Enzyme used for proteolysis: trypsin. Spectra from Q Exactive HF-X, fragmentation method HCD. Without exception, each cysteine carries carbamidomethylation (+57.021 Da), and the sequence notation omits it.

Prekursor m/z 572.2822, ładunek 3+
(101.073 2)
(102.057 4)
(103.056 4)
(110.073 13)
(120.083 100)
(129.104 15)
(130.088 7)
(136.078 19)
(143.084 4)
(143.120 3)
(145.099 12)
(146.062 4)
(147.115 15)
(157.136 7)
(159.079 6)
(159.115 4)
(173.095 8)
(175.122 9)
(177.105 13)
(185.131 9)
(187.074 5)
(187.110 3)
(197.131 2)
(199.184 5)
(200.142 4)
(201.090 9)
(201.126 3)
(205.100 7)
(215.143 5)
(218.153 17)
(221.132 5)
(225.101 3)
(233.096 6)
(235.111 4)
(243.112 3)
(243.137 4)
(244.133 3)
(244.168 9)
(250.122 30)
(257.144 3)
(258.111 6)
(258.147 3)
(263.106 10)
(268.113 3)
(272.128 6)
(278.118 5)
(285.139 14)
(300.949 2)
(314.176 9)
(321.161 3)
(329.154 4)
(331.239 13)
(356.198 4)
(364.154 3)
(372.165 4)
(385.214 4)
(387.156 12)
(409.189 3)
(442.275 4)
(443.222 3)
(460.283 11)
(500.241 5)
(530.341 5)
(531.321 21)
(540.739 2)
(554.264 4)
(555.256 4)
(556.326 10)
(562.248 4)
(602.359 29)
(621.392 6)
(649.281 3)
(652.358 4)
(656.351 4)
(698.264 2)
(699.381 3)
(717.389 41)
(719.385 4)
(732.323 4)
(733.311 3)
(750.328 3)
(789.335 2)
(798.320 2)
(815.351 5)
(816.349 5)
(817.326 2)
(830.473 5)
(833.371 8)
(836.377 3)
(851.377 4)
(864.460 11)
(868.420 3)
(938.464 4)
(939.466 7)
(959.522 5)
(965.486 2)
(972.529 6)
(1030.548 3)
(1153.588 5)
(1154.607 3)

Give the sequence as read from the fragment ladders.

The precursor, m/z 572.2822 with charge state 3+, has neutral mass 1713.825 Da.

With water plus a proton (19.018) as the starting point, the y ladder from the C-terminus reads:
y1 147.115: +128.097 = K
y2 218.153: +71.038 = A
y3 331.239: +113.086 = L/I
y4 460.283: +129.044 = E
y5 531.321: +71.038 = A
y6 602.359: +71.038 = A
y7 717.389: +115.030 = D
y8 864.460: +147.071 = F
y 1153.588: +289.128 = a gap that this step does not resolve
What is left from the last y ion to MH+: 561.24 = a gap that this step does not resolve

Series: b; read from: N-terminus; start: a proton (1.007):
b2 278.118: +277.111 = maybe N + Y; order not shown
b4 562.248: +284.130 = maybe F + H; order not shown
b5 649.281: +87.033 = S
b6 750.328: +101.047 = T
b7 851.377: +101.049 = T

So far the sequence reads [277.111][284.130]STTFDAAELAK, with masses in place of the unread parts. I and L are not distinguished.

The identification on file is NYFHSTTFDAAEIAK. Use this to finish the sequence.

277.111 Da is NY, whose residues add up to 277.106.
284.130 Da is FH, whose residues add up to 284.127.
Peptide mass: 1713.800 Da (calculated).

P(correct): 99%
Fragment annotation: Imm-F 120.08 | y7 717.39 | a2 250.12 | y6 602.36 | y5 531.32 | Imm-Y 136.08 | y2 218.15 | y1-H2O 129.10 | y1 147.12 | FH internal 285.14 | y3 331.24 | Imm-H 110.07 | DAAE internal 387.16 | y4 460.28 | y8 864.46 | FD internal 263.11 | IA internal 185.13 | AE internal 201.09 | AEI internal 314.18 | AE-CO internal 173.10 | b7-H2O 833.37 | IA-CO internal 157.14 | y1-NH3 130.09 | DAA internal 258.11 | DA-CO internal 159.08 | AAE internal 272.13 | b2 278.12 | DA internal 187.07 | EI-CO internal 215.14 | y11 1153.59 | b6-H2O 732.32 | y2-H2O 200.14 | b7 851.38 | AAEI internal 385.21 | b4 562.25 | Imm-E 102.06 | EI internal 243.14 | AA internal 143.08 | y4-H2O 442.28 | FD-CO internal 235.11 | b6 750.33 | b5 649.28 | y2-NH3 201.13 | FH-CO internal 257.14 | HS internal 225.10 | b6-NH3 733.31 | TFD internal 364.15 | y7-H2O 699.38